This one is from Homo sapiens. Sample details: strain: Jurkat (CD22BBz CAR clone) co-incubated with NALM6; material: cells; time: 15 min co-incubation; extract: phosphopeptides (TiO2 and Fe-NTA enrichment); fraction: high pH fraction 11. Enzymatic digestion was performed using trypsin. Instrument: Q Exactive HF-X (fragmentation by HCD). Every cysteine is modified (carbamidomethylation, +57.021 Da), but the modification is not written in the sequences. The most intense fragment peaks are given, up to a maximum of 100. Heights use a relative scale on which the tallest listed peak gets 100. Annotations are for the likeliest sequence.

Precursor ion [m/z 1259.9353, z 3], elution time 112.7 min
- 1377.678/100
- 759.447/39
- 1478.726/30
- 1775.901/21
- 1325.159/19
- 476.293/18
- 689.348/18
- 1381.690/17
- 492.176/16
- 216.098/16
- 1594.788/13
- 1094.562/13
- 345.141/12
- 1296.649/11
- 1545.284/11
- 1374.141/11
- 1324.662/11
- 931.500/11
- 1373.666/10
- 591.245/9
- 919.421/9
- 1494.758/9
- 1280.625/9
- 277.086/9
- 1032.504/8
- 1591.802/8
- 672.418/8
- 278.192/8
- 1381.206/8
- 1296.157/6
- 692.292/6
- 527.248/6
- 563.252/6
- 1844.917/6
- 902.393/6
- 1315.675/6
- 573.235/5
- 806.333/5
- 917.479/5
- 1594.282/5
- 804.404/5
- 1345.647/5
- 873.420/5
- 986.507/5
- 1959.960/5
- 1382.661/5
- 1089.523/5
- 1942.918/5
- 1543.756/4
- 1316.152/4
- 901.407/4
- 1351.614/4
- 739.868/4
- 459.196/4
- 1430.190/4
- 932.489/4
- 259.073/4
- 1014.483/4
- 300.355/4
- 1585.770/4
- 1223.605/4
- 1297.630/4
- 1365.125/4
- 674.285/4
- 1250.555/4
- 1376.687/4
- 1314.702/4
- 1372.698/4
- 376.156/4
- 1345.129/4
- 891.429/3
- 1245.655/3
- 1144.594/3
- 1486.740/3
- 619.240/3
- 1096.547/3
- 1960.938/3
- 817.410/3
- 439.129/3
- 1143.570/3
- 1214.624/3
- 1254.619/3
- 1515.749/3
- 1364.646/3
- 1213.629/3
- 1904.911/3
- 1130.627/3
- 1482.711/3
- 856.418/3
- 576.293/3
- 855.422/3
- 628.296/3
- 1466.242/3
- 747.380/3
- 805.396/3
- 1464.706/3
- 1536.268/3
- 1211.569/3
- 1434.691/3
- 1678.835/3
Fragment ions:
278.192 → y2
476.293 → y4
672.418 → y6
759.447 → y7
931.500 → y9
1094.562 → y10
1223.605 → y11
1280.625 → y12
1377.678 → y13
689.348 → y13^2+
1478.726 → y14
739.868 → y14^2+
1591.802 → y15
1678.835 → y16
1775.901 → y17
1942.918 → y18
1345.129 → y25^2+
1373.666 → y26^2+
1430.190 → y27^2+
1486.740 → y28^2+
1543.756 → y30^2+
1594.282 → y31^2+
216.098 → b2
345.141 → b3
492.176 → b4
591.245 → b5
692.292 → b6
806.333 → b8
919.421 → b9
1032.504 → b10
1089.523 → b11
804.404 → b16^2+
1844.917 → y18-98
1959.960 → y19-98
1296.157 → y25-98^2+
1324.662 → y26-98^2+
1364.646 → y26-18^2+
1365.125 → y26-17^2+
1381.206 → y27-98^2+
1466.242 → y29-98^2+
1494.758 → y30-98^2+
1545.284 → y31-98^2+
1585.770 → y31-17^2+
527.248 → b5-64
573.235 → b5-18
628.296 → b6-64
674.285 → b6-18
855.422 → b9-64
901.407 → b9-18
902.393 → b9-17
1014.483 → b10-18
1904.911 → b19-98
563.252 → a5
891.429 → a9
277.086 → internal-EM(ox)
376.156 → internal-EM(ox)V
619.240 → internal-PGEYGD
856.418 → b9-64 M+1
1296.649 → y25-98^2+ M+1
1325.159 → y26-98^2+ M+1
1594.788 → y31^2+ M+1
Peptide: SQEM(ox)VTGGILGPGNHLLDS(ph)PSLTPGEYGDSPVPTPR(+6)
Estimated probability: 0.99
Calculated monoisotopic mass: 3776.7700 Da
Precursor error: +3.7 ppm
Bonds covered: 24 of 35
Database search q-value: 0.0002
Protein: Chromodomain-helicase-DNA-binding protein 8 (CHD8, Q9HCK8)
Location: 2182-2217
Taxon: Homo sapiens
Residues whose order the peaks leave open: S1-Q2, P12-L16, L17-D18, G28-D29, P31-V32, P33-T34, P35-R36